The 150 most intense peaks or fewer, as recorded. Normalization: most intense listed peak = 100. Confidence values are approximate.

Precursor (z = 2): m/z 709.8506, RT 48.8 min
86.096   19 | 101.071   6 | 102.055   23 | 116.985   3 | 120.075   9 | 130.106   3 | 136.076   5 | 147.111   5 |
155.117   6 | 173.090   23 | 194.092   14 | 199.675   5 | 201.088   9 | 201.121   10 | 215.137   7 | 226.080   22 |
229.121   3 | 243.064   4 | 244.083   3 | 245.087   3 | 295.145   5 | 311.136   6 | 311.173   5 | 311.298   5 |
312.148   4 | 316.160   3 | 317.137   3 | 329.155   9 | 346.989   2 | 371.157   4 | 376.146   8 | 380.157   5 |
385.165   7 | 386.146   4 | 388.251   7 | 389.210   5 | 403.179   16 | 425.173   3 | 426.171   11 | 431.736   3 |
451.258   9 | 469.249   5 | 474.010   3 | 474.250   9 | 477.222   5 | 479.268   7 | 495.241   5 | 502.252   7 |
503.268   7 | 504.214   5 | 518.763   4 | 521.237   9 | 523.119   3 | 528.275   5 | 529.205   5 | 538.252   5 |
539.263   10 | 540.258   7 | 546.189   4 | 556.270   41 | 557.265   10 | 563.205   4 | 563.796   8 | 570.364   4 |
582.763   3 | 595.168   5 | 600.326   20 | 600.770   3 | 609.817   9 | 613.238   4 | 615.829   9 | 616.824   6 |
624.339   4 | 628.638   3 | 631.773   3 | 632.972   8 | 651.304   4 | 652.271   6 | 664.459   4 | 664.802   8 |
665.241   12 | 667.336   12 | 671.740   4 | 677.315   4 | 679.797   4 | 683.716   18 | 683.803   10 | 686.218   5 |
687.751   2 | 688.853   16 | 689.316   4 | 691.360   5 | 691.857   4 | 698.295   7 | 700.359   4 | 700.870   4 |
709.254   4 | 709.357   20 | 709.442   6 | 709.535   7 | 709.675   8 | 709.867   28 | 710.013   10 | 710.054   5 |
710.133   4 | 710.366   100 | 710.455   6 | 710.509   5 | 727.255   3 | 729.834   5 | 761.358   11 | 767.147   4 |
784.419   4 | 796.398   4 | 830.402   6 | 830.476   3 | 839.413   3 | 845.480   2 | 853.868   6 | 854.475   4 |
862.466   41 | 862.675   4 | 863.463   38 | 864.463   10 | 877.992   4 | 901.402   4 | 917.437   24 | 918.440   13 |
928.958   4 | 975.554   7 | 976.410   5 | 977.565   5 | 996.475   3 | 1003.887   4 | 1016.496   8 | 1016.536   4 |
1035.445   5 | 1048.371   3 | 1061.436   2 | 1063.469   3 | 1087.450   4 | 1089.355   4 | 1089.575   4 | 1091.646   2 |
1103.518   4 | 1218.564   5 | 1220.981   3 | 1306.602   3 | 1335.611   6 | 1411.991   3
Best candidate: LSDSVSYTDIYR
Confidence: 90%
Not ruled out: n/a
Modified residues: none
Elemental formula: C62H95N15O23
Theoretical neutral mass: 1417.6725 Da
Backbone bonds with an ion: 7 of 11
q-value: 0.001
From protein: 7,8-dihydroneopterin aldolase (L484_005524, W9QPY2)
Protein positions: 55-66
Order not shown by the fragments: L1-S2, T8-D9, I10-R12
Fragment matches:
917.437: y7
86.096: Imm-L/I
403.179: b4
918.440: y7 isotope
667.336: y5
201.121: b2
474.250: a5
451.258: y3
1016.496: y8
385.165: b4-18
502.252: b5
830.402: y6
136.076: Imm-Y
1218.564: y10
1103.518: y9
1063.469: b10-18
600.770: y10-18(2+)

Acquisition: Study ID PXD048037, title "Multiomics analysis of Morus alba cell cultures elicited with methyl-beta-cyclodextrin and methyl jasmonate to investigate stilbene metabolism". The material is from Morus alba. The sample: material: suspension culture cells; extract: total protein, phenol extraction, tryptic digest. The digestion used trypsin. Mass spectrometer 6550 iFunnel Q-TOF LC/MS, fragmentation CID.